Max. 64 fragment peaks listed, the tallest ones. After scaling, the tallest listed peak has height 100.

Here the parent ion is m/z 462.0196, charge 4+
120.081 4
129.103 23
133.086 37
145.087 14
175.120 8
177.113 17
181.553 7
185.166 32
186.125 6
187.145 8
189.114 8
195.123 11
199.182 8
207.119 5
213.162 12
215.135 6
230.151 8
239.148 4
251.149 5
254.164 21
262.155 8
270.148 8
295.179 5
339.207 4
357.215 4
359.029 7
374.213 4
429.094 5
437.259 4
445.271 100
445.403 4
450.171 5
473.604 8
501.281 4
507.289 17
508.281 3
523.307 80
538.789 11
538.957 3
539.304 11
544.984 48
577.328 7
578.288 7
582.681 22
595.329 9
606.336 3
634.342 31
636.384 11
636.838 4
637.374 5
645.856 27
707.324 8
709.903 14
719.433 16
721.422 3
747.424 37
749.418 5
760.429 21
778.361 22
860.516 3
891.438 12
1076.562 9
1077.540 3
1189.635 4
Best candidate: VLITKTLGKIAEKC(cam)DR
Confidence: 99%
PTMs: carbamidomethylation on C14
Formula: C80H145N23O24S
Precursor mass error: -3.3 ppm
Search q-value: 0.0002
Protein: Secretoglobin family 1D member 1 (SCGB1D1, O95968)
Residues: 75-90
Organism: Homo sapiens
Peak assignments: y1 (175.120) | a2 (185.166) | b2 (213.162) | y15^4 (437.259) | y3 (450.171) | y12^3 (473.604) | y13^3 (507.289) | y9^2 (538.789) | y14^3 (544.984) | y4 (578.288) | y15^3 (582.681) | y10^2 (595.329) | y11-H2O^2 (636.838) | y11^2 (645.856) | y5 (707.324) | y12^2 (709.903) | y13^2 (760.429) | y6 (778.361) | y7 (891.438) | y9 (1076.562) | y10 (1189.635)
Probable co-eluting peptide: RPPPEGLLPRPPG/3 at m/z 461.60, with b2 (254.164) | y3 (270.148) | y5 (523.307) | b6 (634.342) | b7 (747.424) | b8 (860.516)

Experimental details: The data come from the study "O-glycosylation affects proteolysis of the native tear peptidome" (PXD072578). Derived from Homo sapiens. Conditions of this sample: material: tear fluid; extract: endogenous peptides (10 kDa filtrate). Digestion protocol: none (no protease). Mass spectrometer Orbitrap Eclipse, fragmentation HCD.